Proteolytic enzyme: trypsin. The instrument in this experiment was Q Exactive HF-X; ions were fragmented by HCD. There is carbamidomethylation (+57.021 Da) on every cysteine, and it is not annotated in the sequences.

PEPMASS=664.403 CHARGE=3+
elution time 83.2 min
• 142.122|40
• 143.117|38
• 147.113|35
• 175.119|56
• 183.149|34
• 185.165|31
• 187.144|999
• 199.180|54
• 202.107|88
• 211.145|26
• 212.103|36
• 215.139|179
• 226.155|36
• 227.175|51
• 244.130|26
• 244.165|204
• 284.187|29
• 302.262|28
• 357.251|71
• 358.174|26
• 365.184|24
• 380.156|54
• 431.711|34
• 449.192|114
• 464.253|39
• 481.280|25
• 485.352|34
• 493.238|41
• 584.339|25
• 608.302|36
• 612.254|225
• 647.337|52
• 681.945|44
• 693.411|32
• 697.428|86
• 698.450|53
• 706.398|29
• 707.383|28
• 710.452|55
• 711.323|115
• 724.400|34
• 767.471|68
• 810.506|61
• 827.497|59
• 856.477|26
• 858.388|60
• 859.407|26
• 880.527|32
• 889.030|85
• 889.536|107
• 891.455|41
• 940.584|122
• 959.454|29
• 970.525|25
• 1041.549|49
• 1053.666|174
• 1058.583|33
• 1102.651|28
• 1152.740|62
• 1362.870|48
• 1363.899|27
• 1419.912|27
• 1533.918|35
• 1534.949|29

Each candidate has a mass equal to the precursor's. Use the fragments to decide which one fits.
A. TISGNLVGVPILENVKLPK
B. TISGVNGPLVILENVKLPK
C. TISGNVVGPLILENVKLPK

Pick B, TISGVNGPLVILENVKLPK. How many b and y ions match? 10 for A, 17 for B and 12 for C.

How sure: 0.99
Assignments:
- 147.113: y1
- 183.149: int PL-28
- 187.144: a2
- 199.180: int IL-28
- 211.145: int PL
- 215.139: b2
- 226.155: y2-18
- 227.175: int IL
- 244.130: int SGV
- 244.165: y2
- 357.251: y3
- 358.174: int SGVN
- 485.352: y4
- 681.945: y12^2
- 698.450: y6
- 710.452: y13^2
- 767.471: y14^2
- 827.497: y7
- 880.527: y17-17^2
- 889.030: y17^2
- 889.536: y17^2 M+1
- 940.584: y8
- 1053.666: y9
- 1152.740: y10
- 1362.870: y12
- 1419.912: y13
- 1533.918: y14